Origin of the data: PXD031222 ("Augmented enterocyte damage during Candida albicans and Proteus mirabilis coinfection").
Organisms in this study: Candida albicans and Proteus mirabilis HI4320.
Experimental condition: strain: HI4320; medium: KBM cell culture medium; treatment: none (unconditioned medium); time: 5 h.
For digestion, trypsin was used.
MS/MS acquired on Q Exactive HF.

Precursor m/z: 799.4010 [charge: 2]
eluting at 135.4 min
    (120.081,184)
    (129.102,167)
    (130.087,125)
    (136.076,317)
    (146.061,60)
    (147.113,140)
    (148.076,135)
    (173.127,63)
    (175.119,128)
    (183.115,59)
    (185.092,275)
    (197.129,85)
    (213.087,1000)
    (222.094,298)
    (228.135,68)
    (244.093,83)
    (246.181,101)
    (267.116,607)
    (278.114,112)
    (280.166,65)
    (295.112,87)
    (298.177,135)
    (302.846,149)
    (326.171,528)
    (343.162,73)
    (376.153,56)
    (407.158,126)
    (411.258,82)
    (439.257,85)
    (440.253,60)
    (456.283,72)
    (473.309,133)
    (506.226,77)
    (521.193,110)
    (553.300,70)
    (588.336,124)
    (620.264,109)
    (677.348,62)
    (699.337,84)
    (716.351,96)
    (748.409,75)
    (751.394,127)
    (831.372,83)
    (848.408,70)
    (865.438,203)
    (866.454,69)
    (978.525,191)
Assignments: 129.102 y1-H2O, 130.087 y1-NH3, 136.076 imm Y, 147.113 y1, 246.181 y2, 267.116 a2, 295.112 b2, 326.171 int(PDI), 343.162 int(DQV), 376.153 int(YPD), 407.158 int(YDQ), 439.257 int(PDIL), 456.283 y4-NH3, 473.309 y4, 506.226 int(LNYD), 553.300 int(PDILN), 588.336 y5, 620.264 b5, 751.394 y6, 848.408 y7-NH3, 865.438 y7, 978.525 y8
Matches:
- MYPDILNYDQVVK - 99%
Mods: none
Monoisotopic mass: 1596.7858 Da
Precursor mass error: +1.0 ppm
Intensity explained: 50%
Cleavages seen: 8 of 12
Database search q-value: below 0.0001
Source protein: Anaerobic ribonucleoside-triphosphate reductase (nrdD, B4F2L8)
Location: 361-373
Neutral mass: 1596.787 Da